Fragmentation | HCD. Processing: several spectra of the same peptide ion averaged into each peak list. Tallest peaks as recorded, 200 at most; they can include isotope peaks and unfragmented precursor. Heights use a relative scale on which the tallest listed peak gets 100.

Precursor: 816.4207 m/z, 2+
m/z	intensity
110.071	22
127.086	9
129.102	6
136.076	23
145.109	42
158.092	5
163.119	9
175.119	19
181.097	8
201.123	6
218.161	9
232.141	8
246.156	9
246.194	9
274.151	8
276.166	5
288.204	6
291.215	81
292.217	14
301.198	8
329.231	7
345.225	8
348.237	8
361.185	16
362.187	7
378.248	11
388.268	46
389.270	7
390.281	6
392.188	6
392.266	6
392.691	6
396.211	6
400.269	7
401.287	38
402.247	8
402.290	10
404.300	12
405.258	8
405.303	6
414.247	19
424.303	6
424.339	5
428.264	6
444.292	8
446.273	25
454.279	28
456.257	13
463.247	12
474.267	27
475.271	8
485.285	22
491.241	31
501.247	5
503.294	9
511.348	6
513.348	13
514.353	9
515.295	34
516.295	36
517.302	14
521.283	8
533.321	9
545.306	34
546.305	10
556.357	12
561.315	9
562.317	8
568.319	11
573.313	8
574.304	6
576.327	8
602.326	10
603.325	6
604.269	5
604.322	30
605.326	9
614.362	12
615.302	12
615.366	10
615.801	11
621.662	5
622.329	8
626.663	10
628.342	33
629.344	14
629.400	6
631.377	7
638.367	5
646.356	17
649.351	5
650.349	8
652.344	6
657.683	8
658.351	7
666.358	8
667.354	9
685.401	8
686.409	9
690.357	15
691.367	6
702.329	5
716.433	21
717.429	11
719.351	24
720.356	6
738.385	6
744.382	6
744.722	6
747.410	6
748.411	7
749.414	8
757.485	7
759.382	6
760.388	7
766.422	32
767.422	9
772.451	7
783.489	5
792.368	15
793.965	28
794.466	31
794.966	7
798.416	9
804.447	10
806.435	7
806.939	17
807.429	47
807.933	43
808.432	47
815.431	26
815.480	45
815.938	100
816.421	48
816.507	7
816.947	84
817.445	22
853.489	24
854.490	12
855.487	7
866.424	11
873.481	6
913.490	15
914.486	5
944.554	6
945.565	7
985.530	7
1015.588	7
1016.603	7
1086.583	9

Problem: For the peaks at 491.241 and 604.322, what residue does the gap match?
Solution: The step is 113.081; leucine or isoleucine (L/I) has residue mass 113.084 and matches it.

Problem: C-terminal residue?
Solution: K, that is, lysine.

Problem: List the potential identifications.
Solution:
1. [+144.1021]-TMNIDFPTNYK[+144.1021]	99%

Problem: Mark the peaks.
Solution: y1 (291.215) | p²⁺ (816.421) | tag ion (145.109) | y5 (766.422) | b3 (491.241) | b4 (604.322) | y2 (454.279) | b5 (719.351) | immonium Y (136.076) | y6 (913.490) | y1+i (292.217) | a3 (463.247) | y3 (568.319) | b6 (866.424) | a1 (218.161) | y5+i (767.422) | b4+i (605.326) | b1 (246.156) | a4 (576.327) | y5-H2O (748.411) | b5+i (720.356) | y4-NH3 (652.344) | y6+i (914.486) | b5-NH3 (702.329)

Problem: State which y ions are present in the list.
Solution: y1, y2, y3, y5 and y6.

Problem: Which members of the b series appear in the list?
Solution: b1, b3, b4, b5 and b6.

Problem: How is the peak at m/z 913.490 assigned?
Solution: m/z: 913.490 | Ion: y6 | Description: the last 6 residues (FPTNYK), charge 1+